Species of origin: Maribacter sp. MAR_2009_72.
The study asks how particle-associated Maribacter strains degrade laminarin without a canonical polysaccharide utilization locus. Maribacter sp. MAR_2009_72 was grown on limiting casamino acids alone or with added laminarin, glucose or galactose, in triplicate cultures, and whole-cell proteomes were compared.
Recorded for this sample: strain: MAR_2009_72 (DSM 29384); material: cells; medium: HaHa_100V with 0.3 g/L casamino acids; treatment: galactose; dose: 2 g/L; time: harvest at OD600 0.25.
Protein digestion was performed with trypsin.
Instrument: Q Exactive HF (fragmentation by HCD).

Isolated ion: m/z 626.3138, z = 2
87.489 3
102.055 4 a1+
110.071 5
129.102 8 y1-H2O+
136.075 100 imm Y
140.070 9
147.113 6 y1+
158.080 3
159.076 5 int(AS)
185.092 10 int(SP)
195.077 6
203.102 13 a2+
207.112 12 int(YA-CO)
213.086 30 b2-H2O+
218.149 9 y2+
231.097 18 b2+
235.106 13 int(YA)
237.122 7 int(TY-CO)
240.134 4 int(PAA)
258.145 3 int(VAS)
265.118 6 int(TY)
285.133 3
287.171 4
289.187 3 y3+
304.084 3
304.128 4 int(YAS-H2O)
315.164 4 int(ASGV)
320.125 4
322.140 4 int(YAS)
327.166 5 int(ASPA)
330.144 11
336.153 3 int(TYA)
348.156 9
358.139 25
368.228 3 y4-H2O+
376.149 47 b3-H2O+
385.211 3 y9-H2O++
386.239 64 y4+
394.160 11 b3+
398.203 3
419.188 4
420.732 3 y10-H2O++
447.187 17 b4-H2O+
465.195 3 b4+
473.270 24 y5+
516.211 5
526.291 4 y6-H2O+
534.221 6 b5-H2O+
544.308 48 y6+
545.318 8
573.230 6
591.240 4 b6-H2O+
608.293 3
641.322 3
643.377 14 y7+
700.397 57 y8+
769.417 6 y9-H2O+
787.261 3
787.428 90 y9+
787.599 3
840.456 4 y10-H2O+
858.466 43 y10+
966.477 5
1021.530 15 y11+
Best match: ETYASGVASPAAK
Probability: 99%
Not ruled out: none close
Molecular formula: C54H86N14O20; Error: -1.0 ppm; Share of listed intensity explained: 85%; Cleavages seen: 11 of 12; Stretches of unproven order: E1-T2